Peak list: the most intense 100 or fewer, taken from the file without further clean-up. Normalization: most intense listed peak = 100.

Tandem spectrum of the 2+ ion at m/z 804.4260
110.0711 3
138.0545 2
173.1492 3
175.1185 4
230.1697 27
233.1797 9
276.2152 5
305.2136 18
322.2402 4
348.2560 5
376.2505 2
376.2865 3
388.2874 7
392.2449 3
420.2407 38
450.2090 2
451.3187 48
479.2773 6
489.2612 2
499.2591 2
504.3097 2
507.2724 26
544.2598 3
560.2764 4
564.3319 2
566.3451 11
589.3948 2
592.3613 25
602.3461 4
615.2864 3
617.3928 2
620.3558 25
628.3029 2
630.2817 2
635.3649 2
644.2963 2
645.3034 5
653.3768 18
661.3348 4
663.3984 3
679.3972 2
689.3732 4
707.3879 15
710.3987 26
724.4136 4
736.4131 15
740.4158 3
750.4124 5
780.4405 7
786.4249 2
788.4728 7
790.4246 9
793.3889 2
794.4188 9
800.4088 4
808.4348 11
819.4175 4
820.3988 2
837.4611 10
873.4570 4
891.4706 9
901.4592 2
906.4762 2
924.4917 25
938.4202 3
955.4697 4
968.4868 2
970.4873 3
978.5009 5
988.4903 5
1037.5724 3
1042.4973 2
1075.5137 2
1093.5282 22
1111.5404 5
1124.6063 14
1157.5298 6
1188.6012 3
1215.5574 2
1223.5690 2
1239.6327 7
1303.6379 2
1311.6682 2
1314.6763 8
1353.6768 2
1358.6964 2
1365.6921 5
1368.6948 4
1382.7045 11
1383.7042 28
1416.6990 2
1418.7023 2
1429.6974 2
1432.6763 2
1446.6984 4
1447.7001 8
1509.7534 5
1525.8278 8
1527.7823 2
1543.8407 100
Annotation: 305.2136 -> tag ion, 392.2449 -> a1, 420.2407 -> b1, 451.3187 -> y1, 479.2773 -> a2, 489.2612 -> b2-H2O, 507.2724 -> b2, 566.3451 -> y2, 592.3613 -> a3, 602.3461 -> b3-H2O, 620.3558 -> b3, 635.3649 -> y3-H2O, 653.3768 -> y3, 679.3972 -> a4, 689.3732 -> b4-H2O, 707.3879 -> b4, 736.4131 -> y4-CH4SO, 780.4405 -> a5, 790.4246 -> b5-H2O, 800.4088 -> y4, 808.4348 -> b5, 837.4611 -> y5-CH4SO, 891.4706 -> b6-CH4SO, 901.4592 -> y5, 924.4917 -> y6-CH4SO, 955.4697 -> b6, 970.4873 -> y6-H2O, 978.5009 -> b7-CH4SO, 988.4903 -> y6, 1037.5724 -> y7-CH4SO, 1042.4973 -> b7, 1093.5282 -> b8-CH4SO, 1124.6063 -> y8-CH4SO, 1157.5298 -> b8, 1188.6012 -> y8
Matches:
1. [+304.2071]-DSISTM[+15.9949]SDK[+304.2071] | almost certain
Mods: a TMTpro tag on the N-terminus, oxidation on M6 and a TMTpro tag on K9
Calculated monoisotopic mass: 1606.8369 Da
Precursor error: +0.3 ppm
Order not shown by the fragments: none

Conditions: This one is from Mus musculus. Recorded for this sample: strain: C57BL/6J; genotype: wild type; mixed in run: ages 6, 15, 24 and 30 months. Cleaved with trypsin. Measurements were performed with Orbitrap Fusion Lumos as the instrument.